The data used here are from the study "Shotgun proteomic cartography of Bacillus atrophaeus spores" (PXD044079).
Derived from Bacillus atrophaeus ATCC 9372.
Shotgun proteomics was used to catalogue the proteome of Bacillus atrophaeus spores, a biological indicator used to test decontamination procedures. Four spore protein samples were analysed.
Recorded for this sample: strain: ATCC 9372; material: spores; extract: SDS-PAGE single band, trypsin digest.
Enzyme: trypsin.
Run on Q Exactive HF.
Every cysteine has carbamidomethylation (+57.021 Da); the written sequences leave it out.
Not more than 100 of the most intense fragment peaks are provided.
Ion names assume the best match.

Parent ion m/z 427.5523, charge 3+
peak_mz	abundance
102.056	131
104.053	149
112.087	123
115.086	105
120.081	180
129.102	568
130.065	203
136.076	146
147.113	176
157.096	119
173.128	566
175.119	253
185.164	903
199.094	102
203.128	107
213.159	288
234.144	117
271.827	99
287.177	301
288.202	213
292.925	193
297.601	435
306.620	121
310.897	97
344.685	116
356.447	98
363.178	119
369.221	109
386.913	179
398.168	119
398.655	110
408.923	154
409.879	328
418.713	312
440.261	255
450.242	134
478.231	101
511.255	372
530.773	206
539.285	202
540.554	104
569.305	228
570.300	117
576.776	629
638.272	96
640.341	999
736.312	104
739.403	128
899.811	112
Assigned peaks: 175.119 = y_1, 288.202 = y_2, 287.177 = y_4 2+, 511.255 = y_8 2+, 576.776 = y_9 2+, 102.056 = E immonium, 104.053 = M immonium, 112.087 = R-NH3 immonium, 120.081 = F immonium
Likeliest peptide: KMFGEDREIR, secure
Modified residues: none; Precursor mass error: +0.6 ppm; Cleavages seen: 5 of 9; Residues whose order the peaks leave open: F3-D6, R7-E8
Likely co-fragmented peptide: IVAEAPPR, charge 2, m/z 426.75; its peaks: 213.159 = b_2, 369.221 = y_3, 440.261 = y_4, 569.305 = y_5, 640.341 = y_6, 739.403 = y_7